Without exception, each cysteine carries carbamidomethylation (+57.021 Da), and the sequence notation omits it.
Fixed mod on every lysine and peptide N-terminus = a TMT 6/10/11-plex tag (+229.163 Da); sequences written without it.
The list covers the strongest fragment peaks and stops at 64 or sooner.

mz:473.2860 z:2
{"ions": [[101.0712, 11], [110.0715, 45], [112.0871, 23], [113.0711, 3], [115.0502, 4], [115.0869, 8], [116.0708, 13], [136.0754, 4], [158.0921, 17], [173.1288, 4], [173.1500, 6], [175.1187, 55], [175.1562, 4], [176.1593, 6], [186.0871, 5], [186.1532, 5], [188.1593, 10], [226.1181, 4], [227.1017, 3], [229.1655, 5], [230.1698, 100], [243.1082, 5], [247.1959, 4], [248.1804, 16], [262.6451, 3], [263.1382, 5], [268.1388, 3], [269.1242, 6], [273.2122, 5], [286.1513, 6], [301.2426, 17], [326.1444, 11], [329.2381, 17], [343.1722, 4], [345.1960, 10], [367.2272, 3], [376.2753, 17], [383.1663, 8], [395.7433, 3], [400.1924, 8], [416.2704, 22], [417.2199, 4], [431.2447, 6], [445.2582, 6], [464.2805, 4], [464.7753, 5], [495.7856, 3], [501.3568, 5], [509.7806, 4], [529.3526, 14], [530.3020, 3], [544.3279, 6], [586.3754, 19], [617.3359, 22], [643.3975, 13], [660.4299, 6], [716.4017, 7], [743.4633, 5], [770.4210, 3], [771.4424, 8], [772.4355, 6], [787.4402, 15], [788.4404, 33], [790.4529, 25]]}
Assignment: VSLGGQR
Probability: 99%
Modifications: only the fixed ones; Formula: C37[13C]4H73N12[15N]O12; Monoisotopic mass: 944.5606 Da; Intensity explained: 51%; Bonds covered: 6 of 6; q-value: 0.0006; Protein match: Complement factor B (CFB, P81187); Location: 539-545; Organism: Bos taurus; Precursor neutral mass: 944.557 Da
Ions assigned:
  230.1698 tag ion
  175.1187 y1+
  112.0871 imm. R-NH3
  416.2704 b2+
  617.3359 y6+
  586.3754 b4+
  301.2426 a1+
  158.0921 y1-NH3+
  329.2381 b1+
  529.3526 b3+
  643.3975 b5+
  101.0712 imm. Q
  400.1924 y4-NH3+
  286.1513 y2-NH3+
  501.3568 a3+
  243.1082 internal GGQ
  464.7753 p-NH3++
  417.2199 y4+
  343.1722 y3-NH3+
  464.2805 p-H2O++
  530.3020 y5+

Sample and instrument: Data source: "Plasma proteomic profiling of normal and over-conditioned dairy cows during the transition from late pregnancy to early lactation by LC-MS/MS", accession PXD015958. Taxonomy: Bos taurus. Experimental condition: strain: Holstein; material: blood plasma. Proteins were subjected to digestion with trypsin. The instrument used was Q Exactive Plus.